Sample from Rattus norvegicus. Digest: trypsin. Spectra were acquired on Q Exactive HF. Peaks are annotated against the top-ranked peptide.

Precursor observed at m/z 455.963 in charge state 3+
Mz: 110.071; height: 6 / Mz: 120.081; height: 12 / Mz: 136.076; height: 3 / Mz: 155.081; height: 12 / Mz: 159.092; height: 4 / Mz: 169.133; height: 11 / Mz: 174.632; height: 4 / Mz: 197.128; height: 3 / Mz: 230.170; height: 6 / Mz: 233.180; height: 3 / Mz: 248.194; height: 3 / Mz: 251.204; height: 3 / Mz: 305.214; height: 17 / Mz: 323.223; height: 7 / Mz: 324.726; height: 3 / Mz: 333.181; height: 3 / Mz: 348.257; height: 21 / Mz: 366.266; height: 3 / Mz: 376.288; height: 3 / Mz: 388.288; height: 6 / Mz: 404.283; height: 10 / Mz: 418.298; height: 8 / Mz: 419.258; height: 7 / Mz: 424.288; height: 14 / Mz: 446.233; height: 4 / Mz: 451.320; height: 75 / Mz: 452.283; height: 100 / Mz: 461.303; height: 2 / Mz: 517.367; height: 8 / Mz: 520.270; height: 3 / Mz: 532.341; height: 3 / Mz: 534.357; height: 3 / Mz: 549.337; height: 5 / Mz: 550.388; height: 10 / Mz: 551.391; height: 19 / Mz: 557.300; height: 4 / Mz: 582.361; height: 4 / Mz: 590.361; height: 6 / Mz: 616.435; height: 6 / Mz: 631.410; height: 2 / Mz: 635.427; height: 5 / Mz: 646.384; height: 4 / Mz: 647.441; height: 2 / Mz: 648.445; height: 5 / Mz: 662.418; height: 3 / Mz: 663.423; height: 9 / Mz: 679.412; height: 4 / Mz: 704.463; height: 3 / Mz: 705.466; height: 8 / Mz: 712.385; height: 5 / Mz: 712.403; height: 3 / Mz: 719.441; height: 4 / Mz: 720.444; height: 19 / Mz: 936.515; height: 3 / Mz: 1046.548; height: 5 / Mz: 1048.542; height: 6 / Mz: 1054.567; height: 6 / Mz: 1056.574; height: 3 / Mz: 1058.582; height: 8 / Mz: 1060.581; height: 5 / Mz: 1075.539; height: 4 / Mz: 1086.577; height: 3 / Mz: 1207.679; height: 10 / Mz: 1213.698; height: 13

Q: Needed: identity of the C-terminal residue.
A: Residue: lysine (K).

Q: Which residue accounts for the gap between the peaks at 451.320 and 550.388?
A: The step is 99.068; valine (V) has residue mass 99.068 and matches it.

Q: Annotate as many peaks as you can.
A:
y1 +K(+304.21) 451.32
y2 +V 550.39
y3 +P 647.44
y4 +G 704.46
b1 +(+304.21)-F 452.28
b2 +P 549.34
b3 +L 662.42
b4 +G 719.44
a1 424.29
internal GP 155.08
internal PV-CO 169.13
internal PV 197.13
immonium F 120.08
intact tag 305.21

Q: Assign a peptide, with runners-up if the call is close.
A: (+304.21)-FPLGPVK(+304.21)
Assignment confidence: 0.99

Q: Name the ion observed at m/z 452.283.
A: Ion: b1. m/z: 452.283. Corresponds to the first residue (F), charge 1+.